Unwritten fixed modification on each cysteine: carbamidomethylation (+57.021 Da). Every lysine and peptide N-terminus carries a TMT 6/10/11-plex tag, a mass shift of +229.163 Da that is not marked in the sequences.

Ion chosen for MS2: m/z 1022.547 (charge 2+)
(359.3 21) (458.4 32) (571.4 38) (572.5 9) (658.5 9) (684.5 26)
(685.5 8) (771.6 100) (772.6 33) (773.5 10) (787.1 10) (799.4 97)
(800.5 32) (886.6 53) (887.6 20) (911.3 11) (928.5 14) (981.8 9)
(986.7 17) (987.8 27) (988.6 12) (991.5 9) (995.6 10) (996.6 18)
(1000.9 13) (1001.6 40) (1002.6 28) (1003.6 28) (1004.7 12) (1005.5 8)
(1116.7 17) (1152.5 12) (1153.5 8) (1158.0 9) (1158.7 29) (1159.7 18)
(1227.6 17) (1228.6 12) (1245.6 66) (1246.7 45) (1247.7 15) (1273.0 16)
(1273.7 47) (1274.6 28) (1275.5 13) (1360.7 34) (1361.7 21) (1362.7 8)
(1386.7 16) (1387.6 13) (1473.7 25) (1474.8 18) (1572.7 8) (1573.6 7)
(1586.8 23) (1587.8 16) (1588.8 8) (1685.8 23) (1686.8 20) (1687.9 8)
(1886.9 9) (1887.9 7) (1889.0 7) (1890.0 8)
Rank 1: EVLLDEDDDLWIALR
Conf.: 0.99
Mods: only the fixed ones
Molecular formula: C89[13C]4H147N20[15N]O30
Monoisotopic mass: 2043.0727 Da
Cleavages seen: 10 of 14
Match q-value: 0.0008
Taxon: Mus musculus
Residues the ladder does not order: E1-V2, I12-R15
Peak identities: 771.6 y_6+; 799.4 b_5+; 1245.6 y_10+; 886.6 y_7+; 1273.7 b_9+; 1246.7 y_10+ M+1; 1001.6 y_8+; 571.4 b_3+; 1360.7 y_11+; 772.6 y_6+ M+1; 800.5 b_5+ M+1; 458.4 b_2+; 1158.7 b_8+; 1274.6 b_9+ M+1; 1002.6 y_8+ M+1; 684.5 b_4+; 1473.7 y_12+; 1586.8 y_13+; 1685.8 b_12+ or y_14+; 359.3 b_1+ or y_3+; 1361.7 y_11+ M+1; 887.6 y_7+ M+1; 1159.7 b_8+ M+1; 1474.8 y_12+ M+1; 1116.7 y_9+; 1227.6 y_10-H2O+; 1587.8 y_13+ M+1; 1386.7 b_10+; 928.5 b_6+; 1387.6 b_10+ M+1; 572.5 b_3+ M+1; 658.5 y_5+; 685.5 b_4+ M+1; 1572.7 b_11+; 1573.6 b_11+ M+1

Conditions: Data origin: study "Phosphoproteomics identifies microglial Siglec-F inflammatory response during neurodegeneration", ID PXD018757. The sample derives from Mus musculus. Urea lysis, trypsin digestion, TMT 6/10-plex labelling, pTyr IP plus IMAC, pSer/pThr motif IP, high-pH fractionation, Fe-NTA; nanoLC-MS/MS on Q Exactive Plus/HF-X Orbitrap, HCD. Sample details: method: TMT labelled, phosphopeptide enrichment, LC-MS/MS. The enzyme used for digestion was trypsin. How were the ions fragmented? By CID. Fragment m/z values are accurate only to about 0.5.